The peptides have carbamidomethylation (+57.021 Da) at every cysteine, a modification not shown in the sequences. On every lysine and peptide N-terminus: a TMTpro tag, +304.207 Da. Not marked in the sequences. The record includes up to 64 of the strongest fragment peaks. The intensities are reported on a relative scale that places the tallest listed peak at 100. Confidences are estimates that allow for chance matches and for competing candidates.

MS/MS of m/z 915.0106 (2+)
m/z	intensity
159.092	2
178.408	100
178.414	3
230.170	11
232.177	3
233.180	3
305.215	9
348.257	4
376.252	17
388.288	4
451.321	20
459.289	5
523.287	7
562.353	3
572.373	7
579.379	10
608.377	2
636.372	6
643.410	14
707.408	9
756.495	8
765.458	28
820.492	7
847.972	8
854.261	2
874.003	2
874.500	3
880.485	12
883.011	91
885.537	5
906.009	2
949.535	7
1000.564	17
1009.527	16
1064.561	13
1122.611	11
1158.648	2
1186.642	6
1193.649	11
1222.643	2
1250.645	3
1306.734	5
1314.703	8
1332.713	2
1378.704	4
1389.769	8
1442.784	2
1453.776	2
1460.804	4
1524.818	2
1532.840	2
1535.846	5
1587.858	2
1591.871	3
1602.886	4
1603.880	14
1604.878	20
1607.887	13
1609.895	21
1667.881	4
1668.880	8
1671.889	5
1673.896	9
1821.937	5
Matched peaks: Imm-W 159.092, cleaved tag 305.215, a1 348.257, b1 376.252, y1 451.321, b2-CH4SO 459.289, b2 523.287, y2-NH3 562.353, b3-CH4SO 572.373, y2 579.379, a3 608.377, b3 636.372, b4-CH4SO 643.410, b4 707.408, b5-CH4SO 756.495, y3 765.458, b5 820.492, y4 880.485, parent-CH4SO(2+) 883.011, b6-CH4SO 885.537, parent-H2O(2+) 906.009, b6 949.535, b7-CH4SO 1000.564, y5 1009.527, b7 1064.561, y6 1122.611, b8-CH4SO 1186.642, y7 1193.649, a8 1222.643, b8 1250.645, y8 1306.734, b9-CH4SO 1314.703, b9 1378.704, y9-CH4SO 1389.769, y9 1453.776
Candidates:
1. AM(+15.99)LAIEDWQK (near certain, 99%)
Modifications: oxidation on M2 | Chemical formula: C70[13C]14H135N15[15N]4O23S | Monoisotopic mass: 1828.0050 Da | Bond coverage: 9 of 9 | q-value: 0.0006 | Order taken from the database: none

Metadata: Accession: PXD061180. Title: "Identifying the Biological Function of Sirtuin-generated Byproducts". Organism(s): Homo sapiens. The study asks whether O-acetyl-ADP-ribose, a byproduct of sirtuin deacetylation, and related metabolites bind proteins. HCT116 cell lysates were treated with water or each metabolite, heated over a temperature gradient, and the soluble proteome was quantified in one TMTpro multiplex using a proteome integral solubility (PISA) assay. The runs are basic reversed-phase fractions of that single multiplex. Sample details: strain: HCT116; material: cell lysate; extract: soluble fraction after 48-58 °C heat gradient; multiplexed treatments: water control, O-acetyl-ADP-ribose, ADP-ribose, nicotinamide, NAD, AMP (1 mM each). The peptides come from proteins digested with trypsin. Instrument = Orbitrap Fusion Lumos; fragmentation = HCD.